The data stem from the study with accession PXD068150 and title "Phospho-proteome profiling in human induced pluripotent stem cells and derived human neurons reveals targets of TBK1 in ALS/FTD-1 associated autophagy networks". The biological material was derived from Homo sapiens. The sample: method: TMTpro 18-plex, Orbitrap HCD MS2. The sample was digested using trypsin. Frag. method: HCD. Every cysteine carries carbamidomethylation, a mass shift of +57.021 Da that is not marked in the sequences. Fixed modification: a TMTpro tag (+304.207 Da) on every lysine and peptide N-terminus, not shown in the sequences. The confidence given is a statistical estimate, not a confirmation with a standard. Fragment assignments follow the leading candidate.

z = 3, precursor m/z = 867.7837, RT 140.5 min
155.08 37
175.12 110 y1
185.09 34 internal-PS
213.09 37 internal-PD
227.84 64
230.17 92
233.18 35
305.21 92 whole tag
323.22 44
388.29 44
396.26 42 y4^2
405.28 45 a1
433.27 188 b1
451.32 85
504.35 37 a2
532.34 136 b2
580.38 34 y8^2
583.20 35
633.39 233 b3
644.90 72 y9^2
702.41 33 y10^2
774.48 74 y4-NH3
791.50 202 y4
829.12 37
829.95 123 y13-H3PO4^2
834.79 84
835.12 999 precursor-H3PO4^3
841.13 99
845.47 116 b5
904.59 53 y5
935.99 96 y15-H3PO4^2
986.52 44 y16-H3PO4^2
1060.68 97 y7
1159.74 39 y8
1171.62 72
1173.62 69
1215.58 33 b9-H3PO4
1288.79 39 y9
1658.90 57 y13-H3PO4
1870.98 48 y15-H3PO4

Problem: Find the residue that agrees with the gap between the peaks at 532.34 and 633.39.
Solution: The gap is 101.05, which matches threonine (T), residue mass 101.05.

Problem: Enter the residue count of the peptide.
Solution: 18 residues.

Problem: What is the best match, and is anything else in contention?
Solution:
- QVTPDGES[+79.9663]DEVGVIPSKR, very strong

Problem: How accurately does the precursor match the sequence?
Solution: The m/z should be 867.7854 in theory, so the error is -2.0 ppm.

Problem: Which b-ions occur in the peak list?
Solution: b1, b2, b3 and b5.